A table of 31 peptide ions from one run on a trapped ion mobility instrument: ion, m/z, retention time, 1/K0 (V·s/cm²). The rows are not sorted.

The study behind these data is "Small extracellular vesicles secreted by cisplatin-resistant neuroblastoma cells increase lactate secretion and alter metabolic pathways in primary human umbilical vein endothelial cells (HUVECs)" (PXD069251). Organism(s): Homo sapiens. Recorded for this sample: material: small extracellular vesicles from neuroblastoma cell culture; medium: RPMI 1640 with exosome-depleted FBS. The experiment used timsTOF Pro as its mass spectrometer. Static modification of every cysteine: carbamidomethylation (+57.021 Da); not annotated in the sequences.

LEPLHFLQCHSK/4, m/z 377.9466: 26.1 min, 1/K0 0.738
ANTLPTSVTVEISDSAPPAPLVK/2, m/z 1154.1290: 43.3 min, 1/K0 1.263
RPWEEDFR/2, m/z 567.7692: 19.6 min, 1/K0 0.889
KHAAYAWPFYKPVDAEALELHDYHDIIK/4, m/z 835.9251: 39.8 min, 1/K0 1.092
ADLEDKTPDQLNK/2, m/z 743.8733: 15.4 min, 1/K0 1.004
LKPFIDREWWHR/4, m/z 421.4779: 28.8 min, 1/K0 0.748
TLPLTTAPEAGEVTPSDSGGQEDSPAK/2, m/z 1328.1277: 30.7 min, 1/K0 1.261
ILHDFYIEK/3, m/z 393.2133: 25.2 min, 1/K0 0.742
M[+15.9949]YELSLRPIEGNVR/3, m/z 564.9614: 31.3 min, 1/K0 0.860
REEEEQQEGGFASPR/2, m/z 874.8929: 12.0 min, 1/K0 1.039
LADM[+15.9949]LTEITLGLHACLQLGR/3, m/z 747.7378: 41.3 min, 1/K0 0.969
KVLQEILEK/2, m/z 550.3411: 20.9 min, 1/K0 0.888
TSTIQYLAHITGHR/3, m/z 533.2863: 27.0 min, 1/K0 0.800
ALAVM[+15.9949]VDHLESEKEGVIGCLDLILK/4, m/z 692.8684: 48.5 min, 1/K0 0.922
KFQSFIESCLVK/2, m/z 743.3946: 32.3 min, 1/K0 1.023
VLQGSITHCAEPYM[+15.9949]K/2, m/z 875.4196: 17.7 min, 1/K0 1.145
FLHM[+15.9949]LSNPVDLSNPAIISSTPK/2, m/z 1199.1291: 39.1 min, 1/K0 1.262
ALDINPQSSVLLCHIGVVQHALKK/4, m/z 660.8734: 38.7 min, 1/K0 0.920
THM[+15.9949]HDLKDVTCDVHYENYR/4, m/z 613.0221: 18.2 min, 1/K0 0.877
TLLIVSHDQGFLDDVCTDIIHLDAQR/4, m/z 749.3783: 51.5 min, 1/K0 0.982
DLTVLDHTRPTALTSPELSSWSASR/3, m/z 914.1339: 39.8 min, 1/K0 1.029
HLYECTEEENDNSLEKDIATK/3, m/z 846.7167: 22.9 min, 1/K0 0.969
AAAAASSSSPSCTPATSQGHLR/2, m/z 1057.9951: 11.9 min, 1/K0 1.184
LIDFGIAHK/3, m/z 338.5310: 26.6 min, 1/K0 0.709
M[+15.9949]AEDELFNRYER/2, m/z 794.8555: 23.3 min, 1/K0 1.051
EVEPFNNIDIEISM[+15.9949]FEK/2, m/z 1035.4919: 50.5 min, 1/K0 1.174
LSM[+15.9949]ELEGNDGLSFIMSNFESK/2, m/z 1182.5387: 52.4 min, 1/K0 1.267
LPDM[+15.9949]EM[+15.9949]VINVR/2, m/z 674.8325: 26.6 min, 1/K0 0.963
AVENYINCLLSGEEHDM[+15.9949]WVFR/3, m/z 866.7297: 51.9 min, 1/K0 0.959
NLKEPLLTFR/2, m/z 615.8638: 30.4 min, 1/K0 0.947
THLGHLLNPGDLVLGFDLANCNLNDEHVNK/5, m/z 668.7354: 46.6 min, 1/K0 0.923